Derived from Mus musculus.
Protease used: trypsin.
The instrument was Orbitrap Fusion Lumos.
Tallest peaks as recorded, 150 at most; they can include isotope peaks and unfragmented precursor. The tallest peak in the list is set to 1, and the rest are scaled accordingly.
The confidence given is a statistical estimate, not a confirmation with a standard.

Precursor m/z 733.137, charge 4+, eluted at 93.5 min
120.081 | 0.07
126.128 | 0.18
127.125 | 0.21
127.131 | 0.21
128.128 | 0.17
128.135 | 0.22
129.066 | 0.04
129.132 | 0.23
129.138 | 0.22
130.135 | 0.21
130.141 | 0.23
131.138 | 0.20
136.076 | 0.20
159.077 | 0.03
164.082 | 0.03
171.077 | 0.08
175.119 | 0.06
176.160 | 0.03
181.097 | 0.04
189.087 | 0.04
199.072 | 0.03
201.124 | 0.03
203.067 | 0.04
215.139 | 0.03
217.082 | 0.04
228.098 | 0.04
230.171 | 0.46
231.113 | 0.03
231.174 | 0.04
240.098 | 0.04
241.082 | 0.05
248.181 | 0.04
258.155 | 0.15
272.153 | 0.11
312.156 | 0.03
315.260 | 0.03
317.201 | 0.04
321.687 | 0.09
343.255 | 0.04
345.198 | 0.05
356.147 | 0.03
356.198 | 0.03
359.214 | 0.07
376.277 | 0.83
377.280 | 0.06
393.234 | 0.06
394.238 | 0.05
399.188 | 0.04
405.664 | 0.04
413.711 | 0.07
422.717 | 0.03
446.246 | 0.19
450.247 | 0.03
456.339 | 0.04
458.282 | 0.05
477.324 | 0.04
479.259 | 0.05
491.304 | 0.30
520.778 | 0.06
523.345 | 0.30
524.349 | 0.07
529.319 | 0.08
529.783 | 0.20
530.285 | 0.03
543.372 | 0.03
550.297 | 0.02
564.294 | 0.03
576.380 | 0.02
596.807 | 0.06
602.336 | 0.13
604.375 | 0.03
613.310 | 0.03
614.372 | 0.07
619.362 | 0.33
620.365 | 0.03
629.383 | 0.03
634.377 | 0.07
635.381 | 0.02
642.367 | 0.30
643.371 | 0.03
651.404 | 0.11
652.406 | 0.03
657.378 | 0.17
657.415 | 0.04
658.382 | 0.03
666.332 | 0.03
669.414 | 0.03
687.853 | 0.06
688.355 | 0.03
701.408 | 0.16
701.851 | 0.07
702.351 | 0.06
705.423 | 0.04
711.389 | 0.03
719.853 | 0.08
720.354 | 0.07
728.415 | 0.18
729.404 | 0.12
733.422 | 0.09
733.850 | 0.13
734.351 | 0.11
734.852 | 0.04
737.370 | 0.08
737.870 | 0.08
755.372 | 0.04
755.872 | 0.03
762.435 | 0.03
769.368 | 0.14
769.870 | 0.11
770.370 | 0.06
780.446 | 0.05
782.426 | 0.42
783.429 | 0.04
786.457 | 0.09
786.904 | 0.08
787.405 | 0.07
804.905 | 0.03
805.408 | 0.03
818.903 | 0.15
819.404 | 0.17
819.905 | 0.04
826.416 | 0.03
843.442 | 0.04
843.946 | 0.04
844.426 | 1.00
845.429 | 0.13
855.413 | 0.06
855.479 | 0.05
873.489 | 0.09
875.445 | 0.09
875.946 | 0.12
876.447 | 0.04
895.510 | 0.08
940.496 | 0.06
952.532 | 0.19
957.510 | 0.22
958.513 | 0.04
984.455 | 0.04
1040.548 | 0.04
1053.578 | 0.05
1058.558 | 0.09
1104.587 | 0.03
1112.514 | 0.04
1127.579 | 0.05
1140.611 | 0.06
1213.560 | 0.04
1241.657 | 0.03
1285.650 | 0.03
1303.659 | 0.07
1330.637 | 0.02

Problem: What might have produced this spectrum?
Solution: [+229.1629]-DLAQAPDM[+15.9949]QGGHAVLIASEEQFK[+229.1629] - 0.99

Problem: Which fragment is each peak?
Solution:
mz,ion
376.28,y1
523.35,y2
651.40,y3
780.45,y4
345.20,b1
458.28,b2
529.32,b3
657.38,b4
728.42,b5
940.50,b7
769.37,b13^2
818.90,b14^2
875.45,b15^2
634.38,y3-NH3
762.44,y4-H2O
446.25,y5-H2O^2
711.39,b5-NH3
317.20,a1
629.38,a4
120.08,immonium F
230.17,whole tag
126.13,tag reporter
127.13,tag reporter
127.13,tag reporter
128.13,tag reporter
128.14,tag reporter
129.13,tag reporter
129.14,tag reporter
130.14,tag reporter
130.14,tag reporter
131.14,tag reporter
231.17,whole tag 13C
377.28,y1 13C
524.35,y2 13C
635.38,y3-NH3 13C
652.41,y3 13C
658.38,b4 13C
769.87,b13^2 13C
770.37,b13^2 13C2
819.40,b14^2 13C
819.91,b14^2 13C2
875.95,b15^2 13C
876.45,b15^2 13C2
Apparently also in the isolation window: [+229.1629]-ILSNESLTQENQYFQR/3 at m/z 733.71, with y1 175.12, y3 450.25, b2 456.34, b3 543.37, y4 613.31, b4 657.42, b5 786.46, y6 855.41, b6 873.49, y7 984.46, y8 1112.51, y9 1213.56